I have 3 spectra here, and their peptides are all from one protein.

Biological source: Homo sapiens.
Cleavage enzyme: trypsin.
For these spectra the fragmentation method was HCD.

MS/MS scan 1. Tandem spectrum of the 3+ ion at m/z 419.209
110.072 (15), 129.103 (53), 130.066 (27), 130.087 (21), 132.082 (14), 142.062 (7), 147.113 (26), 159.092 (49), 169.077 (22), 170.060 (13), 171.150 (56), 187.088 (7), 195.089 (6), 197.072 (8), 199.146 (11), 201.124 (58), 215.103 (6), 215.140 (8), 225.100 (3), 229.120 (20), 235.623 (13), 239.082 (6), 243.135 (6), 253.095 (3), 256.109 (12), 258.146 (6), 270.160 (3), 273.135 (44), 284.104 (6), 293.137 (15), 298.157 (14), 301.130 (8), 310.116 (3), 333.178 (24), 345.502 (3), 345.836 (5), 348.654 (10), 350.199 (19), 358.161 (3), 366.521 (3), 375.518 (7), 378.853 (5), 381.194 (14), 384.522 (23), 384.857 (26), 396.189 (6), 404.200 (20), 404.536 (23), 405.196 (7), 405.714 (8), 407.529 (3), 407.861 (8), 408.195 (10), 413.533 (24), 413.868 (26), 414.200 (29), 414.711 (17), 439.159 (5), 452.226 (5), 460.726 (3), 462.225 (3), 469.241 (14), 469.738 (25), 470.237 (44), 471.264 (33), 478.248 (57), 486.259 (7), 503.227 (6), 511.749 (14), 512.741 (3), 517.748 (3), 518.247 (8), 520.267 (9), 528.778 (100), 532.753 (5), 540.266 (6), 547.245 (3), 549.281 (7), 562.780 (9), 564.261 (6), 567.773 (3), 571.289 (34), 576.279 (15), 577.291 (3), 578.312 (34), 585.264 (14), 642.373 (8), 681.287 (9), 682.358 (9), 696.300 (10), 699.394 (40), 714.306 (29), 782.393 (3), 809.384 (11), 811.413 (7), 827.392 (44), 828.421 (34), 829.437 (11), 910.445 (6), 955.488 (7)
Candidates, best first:
1) NWKLEDHGEK: 0.99
Annotation: y1 +K at 147.113; y3 +GE at 333.178; y4 +H at 470.237; y4 2+ at 235.623; y5 +D at 585.264; y5 2+ at 293.137; y6 +E at 714.306; y7 +L at 827.392; y7 2+ at 414.200; y8 +K at 955.488; y8 2+ at 478.248; y9 2+ +W at 571.289; y9 3+ at 381.194; b2 +NW at 301.130; b7 2+ at 462.225; y1-H2O at 129.103; y1-NH3 at 130.087; y2-H2O at 258.146; y4-H2O at 452.226; y6-H2O at 696.300; y6-H2O 2+ at 348.654; y7-H2O at 809.384; y7-H2O 2+ at 405.196; y8-H2O 2+ at 469.241; y8-NH3 2+ at 469.738; y9-NH3 2+ at 562.780; b2-NH3 at 284.104; a2 at 273.135; parent-NH3 3+ at 413.533; internal DHG at 310.116; internal LED at 358.161; internal EDHG at 439.159; internal KLED at 486.259; imm(H) at 110.072; imm(W) at 159.092; parent-NH3 3+ 13C at 413.868

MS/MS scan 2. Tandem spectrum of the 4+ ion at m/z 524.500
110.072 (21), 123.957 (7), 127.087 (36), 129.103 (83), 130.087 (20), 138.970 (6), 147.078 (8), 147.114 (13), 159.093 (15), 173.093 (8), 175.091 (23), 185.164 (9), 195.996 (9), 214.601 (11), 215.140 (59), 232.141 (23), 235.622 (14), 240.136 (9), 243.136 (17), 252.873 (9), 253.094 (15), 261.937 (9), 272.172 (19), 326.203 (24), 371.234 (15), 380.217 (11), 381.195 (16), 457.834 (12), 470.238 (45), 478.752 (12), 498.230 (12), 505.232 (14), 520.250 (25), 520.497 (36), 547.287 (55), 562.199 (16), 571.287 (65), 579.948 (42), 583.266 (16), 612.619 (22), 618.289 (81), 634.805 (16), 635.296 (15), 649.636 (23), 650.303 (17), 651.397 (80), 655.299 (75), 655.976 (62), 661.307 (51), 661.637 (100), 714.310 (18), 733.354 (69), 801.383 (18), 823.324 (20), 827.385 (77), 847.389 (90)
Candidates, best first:
1) LEDHSEKN[Deamidated]WKLEDHGEK: 0.98
Annotation: y1 +K at 147.114; y4 +HGE at 470.238; y4 2+ at 235.622; y6 +ED at 714.310; y7 +L at 827.385; y9 2+ +WK at 571.287; y9 3+ at 381.195; y14 3+ at 579.948; y15 3+ +D at 618.289; y16 3+ +E at 661.307; b2 +LE at 243.136; b10 2+ at 634.805; b16 3+ at 650.303; y1-H2O at 129.103; y1-NH3 at 130.087; a2 at 215.140; parent-NH3 4+ at 520.250; internal KLE at 371.234; imm(H) at 110.072; imm(W) at 159.093; parent-NH3 4+ 13C at 520.497; y16 3+ 13C at 661.637

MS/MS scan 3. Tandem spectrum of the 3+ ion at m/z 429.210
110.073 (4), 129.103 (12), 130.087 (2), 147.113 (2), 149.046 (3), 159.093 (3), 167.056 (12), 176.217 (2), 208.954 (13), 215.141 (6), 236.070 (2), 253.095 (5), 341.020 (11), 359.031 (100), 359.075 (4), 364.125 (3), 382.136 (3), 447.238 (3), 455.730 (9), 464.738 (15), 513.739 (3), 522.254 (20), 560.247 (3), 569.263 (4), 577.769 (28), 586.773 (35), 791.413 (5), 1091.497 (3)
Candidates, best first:
1) LEDHSEKNWK: 0.99
Annotation: y1 +K at 147.113; y3 +NW at 447.238; y6 +SEK at 791.413; y7 2+ +H at 464.738; y8 2+ +D at 522.254; y9 2+ +E at 586.773; y1-H2O at 129.103; y1-NH3 at 130.087; y7-H2O 2+ at 455.730; y8-NH3 2+ at 513.739; y9-H2O 2+ at 577.769; a2 at 215.141; internal DH at 253.095; internal EDH-H2O at 364.125; internal EDH at 382.136; imm(H) at 110.073; imm(W) at 159.093

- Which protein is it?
  Ecto-ADP-ribosyltransferase 3 (ART3, Q13508).

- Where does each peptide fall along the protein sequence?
  LEDHSEKNWK (289-298), LEDHSEKNWKLEDHGEK (289-305), NWKLEDHGEK (296-305).

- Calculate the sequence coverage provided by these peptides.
  They account for 17 of the protein's 389 residues (4%).